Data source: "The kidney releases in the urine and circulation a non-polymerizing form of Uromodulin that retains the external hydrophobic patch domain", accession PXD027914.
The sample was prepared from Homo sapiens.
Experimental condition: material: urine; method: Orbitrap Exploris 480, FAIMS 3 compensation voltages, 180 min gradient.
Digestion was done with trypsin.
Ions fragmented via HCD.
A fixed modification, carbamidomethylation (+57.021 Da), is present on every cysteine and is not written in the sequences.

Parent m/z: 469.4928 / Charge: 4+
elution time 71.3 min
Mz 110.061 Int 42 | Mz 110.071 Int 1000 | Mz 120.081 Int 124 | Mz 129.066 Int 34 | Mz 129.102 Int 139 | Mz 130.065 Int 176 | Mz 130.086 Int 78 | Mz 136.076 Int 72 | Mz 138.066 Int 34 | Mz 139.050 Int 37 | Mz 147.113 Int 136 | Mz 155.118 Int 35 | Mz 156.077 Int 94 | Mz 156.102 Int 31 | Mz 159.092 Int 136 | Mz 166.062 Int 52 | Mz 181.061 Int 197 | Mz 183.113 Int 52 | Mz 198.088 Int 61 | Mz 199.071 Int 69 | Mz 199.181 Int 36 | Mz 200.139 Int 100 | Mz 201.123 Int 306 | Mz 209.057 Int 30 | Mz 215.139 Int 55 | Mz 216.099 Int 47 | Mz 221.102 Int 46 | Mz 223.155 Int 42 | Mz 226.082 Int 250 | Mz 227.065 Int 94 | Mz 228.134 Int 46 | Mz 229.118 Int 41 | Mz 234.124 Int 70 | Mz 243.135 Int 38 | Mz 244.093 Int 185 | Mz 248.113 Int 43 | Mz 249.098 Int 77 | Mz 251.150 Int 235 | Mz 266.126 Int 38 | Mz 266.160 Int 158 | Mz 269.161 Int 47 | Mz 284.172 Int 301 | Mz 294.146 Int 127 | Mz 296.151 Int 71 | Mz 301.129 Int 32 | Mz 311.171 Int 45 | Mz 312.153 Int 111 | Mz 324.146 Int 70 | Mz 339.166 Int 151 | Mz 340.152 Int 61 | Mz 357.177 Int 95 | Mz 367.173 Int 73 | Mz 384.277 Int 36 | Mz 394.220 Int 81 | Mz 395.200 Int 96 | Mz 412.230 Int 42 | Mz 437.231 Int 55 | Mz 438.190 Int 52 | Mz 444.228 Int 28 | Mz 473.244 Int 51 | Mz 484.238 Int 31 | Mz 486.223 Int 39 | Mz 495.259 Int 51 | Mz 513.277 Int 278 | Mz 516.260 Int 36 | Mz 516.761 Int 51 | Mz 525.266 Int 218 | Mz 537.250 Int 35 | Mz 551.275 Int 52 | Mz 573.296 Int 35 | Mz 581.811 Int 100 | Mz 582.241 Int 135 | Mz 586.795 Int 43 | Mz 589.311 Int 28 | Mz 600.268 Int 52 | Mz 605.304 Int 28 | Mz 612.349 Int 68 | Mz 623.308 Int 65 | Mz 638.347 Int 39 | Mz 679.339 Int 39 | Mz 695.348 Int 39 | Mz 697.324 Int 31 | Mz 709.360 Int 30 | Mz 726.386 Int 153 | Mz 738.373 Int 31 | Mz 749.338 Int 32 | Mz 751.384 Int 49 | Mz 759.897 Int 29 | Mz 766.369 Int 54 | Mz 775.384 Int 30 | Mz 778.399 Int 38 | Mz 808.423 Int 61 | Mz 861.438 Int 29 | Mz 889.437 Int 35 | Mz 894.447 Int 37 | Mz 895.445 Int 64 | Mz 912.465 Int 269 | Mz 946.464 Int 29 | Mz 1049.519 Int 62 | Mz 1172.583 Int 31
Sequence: QDIENILHWNVTQHK - 99%
Modifications: none | Formula: C83H127N25O25 | Theoretical neutral mass: 1873.9435 Da | Error: -0.7 ppm | Backbone bonds with an ion: 13 of 14 | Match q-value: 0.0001 | From protein: Cytoplasmic aconitate hydratase (ACO1, P21399) | Protein positions: 58-72 | Species: Homo sapiens | Measured neutral mass: 1873.942 Da
Matched peaks: immonium H (110.071), int. VT (201.123), y2 (284.172), y4 (513.277), y7 (912.465), b2-H2O (226.082), int. LH (251.150), y8 2+ (525.266), b2 (244.093), y2-H2O (266.160), y6 (726.386), b3-H2O (339.166), y1-H2O (129.102), immonium W (159.092), y1 (147.113), b5-H2O (582.241), y9 2+ (581.811), int. NI-CO (200.139), y3-NH3 (395.200), b3 (357.177), b2-NH3 (227.065), y3-H2O (394.220), y1-NH3 (130.086), int. TQH (367.173), int. HW-CO (296.151), int. HW (324.146), y5 (612.349), b10-H2O 2+ (623.308), y7-NH3 (895.445), y8 (1049.519), b3-NH3 (340.152), b7-H2O (808.423), int. IE-CO (215.139), int. LHW (437.231), int. LHWN (551.275), int. HWN (438.190), b5 (600.268), int. VT-H2O (183.113), y4-H2O (495.259), y8-NH3 2+ (516.761), b8-H2O 2+ (473.244), y12-NH3 2+ (751.384), a2 (216.099), int. NI (228.134), y3 (412.230), int. LH-CO (223.155), int. DI (229.118), b6-H2O (695.348), b4 (486.223), y10 2+ (638.347), int. IE (243.135), int. QH (266.126), y7-H2O (894.447), y8-H2O 2+ (516.260), y9-NH3 2+ (573.296), int. WN (301.129), y6-NH3 (709.360), b8-NH3 (946.464), y12 2+ (759.897)